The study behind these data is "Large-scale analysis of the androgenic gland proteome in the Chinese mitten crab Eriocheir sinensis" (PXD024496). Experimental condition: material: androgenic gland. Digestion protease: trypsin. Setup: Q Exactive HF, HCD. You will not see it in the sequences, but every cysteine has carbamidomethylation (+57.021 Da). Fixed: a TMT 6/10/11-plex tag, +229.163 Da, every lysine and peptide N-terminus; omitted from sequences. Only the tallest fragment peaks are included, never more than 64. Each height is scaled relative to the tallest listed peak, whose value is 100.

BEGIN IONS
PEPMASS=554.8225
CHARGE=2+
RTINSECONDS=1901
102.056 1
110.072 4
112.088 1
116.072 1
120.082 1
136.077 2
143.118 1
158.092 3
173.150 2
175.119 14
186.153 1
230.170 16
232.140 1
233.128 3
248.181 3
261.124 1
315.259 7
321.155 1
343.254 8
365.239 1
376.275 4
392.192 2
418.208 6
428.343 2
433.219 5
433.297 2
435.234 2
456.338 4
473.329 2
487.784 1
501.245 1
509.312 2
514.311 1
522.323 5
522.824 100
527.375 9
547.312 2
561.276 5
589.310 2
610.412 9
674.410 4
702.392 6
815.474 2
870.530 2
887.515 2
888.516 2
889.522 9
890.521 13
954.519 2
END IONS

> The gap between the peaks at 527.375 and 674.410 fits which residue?
The gap is 147.035, which matches methionine (M) with oxidation, residue mass 147.035.

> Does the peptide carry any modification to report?
Yes, report oxidation on M4.

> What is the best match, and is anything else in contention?
ILAM(+15.99)PYR, good, 95%

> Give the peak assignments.
parent-CH4SO^2 522.824
tag ion 230.170
y1 175.119
b4-CH4SO 610.412
b3 527.375
b1 343.254
a1 315.259
y3-NH3 418.208
y6-CH4SO 702.392
b2 456.338
b4 674.410
y1-NH3 158.092
y3 435.234
y5-CH4SO 589.310
b6-CH4SO 870.530
a2 428.343
Y immonium 136.077
R-NH3 immonium 112.088
y2-NH3 321.155

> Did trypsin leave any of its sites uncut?
No.

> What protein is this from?
Cryptocyanin (A0A0A6ZD98), residues 506 to 512.

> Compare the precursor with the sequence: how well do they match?
Calculation gives m/z 554.8229, hence an error of -0.8 ppm.